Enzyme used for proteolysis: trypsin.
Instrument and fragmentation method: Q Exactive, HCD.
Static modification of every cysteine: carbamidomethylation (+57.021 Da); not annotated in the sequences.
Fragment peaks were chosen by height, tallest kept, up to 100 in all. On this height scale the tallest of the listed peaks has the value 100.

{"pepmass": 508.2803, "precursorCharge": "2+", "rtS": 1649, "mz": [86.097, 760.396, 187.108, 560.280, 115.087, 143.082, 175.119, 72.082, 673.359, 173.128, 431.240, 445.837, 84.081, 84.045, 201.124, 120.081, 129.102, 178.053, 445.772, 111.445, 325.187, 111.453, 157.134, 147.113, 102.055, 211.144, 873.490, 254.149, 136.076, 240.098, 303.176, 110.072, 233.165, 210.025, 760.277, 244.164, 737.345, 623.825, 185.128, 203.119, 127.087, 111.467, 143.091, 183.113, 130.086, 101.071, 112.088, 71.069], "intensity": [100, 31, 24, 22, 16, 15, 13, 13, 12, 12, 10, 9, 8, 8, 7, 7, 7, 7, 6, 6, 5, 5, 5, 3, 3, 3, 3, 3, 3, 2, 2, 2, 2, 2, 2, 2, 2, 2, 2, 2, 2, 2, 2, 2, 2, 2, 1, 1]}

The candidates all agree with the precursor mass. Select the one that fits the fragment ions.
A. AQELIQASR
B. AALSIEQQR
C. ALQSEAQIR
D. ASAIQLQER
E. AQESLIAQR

B
Series b and y, matched ions: 1 for A, 8 for B, 2 for C, 2 for D and 2 for E.

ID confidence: 0.99
Identified fragments:
mz,ion
86.097,imm L/I
760.396,y6
560.280,y4
115.087,a2
143.082,b2
175.119,y1
673.359,y5
173.128,int(LS-CO)
431.240,y3
84.045,imm E-H2O
201.124,int(LS)
325.187,b4-H2O
157.134,int(AL-CO)
102.055,imm E
873.490,y7
303.176,y2
185.128,int(AL)
183.113,int(LS-H2O)
101.071,imm Q
112.088,imm R-NH3